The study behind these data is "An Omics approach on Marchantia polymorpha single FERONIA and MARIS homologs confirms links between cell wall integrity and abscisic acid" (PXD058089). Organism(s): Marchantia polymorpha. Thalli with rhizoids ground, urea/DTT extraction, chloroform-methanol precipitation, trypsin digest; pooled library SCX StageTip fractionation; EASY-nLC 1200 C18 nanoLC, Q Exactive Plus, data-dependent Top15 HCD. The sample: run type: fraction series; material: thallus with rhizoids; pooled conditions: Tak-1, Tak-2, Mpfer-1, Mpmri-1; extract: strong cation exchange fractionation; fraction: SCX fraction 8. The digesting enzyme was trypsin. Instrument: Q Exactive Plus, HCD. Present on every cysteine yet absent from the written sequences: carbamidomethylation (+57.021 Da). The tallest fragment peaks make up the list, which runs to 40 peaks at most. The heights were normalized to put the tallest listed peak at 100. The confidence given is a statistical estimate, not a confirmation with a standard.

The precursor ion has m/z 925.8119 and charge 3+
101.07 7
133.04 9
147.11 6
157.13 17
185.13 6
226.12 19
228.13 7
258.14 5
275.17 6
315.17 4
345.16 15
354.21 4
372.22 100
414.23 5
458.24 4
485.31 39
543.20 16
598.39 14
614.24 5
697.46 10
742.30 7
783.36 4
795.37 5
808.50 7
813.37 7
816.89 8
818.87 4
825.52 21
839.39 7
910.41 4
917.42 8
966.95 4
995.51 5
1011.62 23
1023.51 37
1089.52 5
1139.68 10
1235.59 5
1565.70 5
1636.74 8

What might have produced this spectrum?
1. AICIMSHPIPDTNDAQSVQVILPQK, 99%

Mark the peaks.
y1 (147.11); y2 (275.17); y3 (372.22); y4 (485.31); y5 (598.39); y6 (697.46); y7 (825.52); y9 (1011.62); y10 (1139.68); b2 (185.13); b3 (345.16); b4 (458.24); b7 (813.37); b9 (1023.51); b11 (1235.59); b14 (1565.70); b14^2+ (783.36); b15 (1636.74); b15^2+ (818.87); b20^2+ (1089.52); y2-NH3 (258.14); y3-H2O (354.21); y7-NH3 (808.50); b7-H2O (795.37); b17-H2O^2+ (917.42); b18-H2O^2+ (966.95); a2 (157.13); a9 (995.51); internal PQ (226.12); internal VQ (228.13); internal QSV (315.17); internal SVQV (414.23); internal PDTND (543.20); internal PDTNDA (614.24); immonium Q (101.07); immonium C(cam) (133.04)